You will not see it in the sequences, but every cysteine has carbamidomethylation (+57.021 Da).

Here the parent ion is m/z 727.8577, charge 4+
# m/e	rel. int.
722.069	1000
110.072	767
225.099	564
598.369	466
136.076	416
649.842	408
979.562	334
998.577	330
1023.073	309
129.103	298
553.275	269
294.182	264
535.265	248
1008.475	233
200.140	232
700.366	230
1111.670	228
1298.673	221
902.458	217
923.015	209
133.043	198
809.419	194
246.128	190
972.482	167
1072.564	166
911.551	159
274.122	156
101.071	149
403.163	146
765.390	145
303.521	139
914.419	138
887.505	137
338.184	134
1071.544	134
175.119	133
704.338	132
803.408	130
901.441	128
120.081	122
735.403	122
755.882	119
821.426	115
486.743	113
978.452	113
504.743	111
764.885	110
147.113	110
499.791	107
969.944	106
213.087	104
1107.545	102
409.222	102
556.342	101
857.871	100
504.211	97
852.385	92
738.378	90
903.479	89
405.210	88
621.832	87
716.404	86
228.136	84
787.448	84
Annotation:
- 147.113: y1
- 294.182: y2
- 704.338: y6
- 803.408: y7
- 1298.673: y12
- 649.842: y12^2
- 700.366: y13^2
- 764.885: y14^2
- 821.426: y15^2
- 901.441: y16^2
- 553.275: b5
- 852.385: b8
- 1008.475: b10
- 504.743: b10^2
- 1107.545: b11
- 129.103: y1-18
- 755.882: y14-18^2
- 535.265: b5-18
- 338.184: int(HSI)
- 403.163: int(CLE)
- 504.211: int(CLET)
- 110.072: imm(H)
- 120.081: imm(F)
- 133.043: imm(C(cam))
- 765.390: y14^2 13C
Candidate: TNHSIPDSVGVCLETPE(+14.02)GVVVHTGDFK
Confidence in the match: 65%
Close rivals: something else (prob. 35%)
Observed mass: 2907.402 Da

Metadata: The sample comes from Cohnella sp. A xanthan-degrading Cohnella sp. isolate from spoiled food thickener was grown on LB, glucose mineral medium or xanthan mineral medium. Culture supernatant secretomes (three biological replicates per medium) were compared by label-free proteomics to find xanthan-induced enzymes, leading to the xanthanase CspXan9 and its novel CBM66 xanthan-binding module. Sample details: strain: 56 VKM B-36720; genome: JAZDQE000000000; material: culture supernatant (secretome); extract: in-gel tryptic digest. Cleavage enzyme: trypsin. MS2 spectra: HCD, acquired on Q Exactive HF.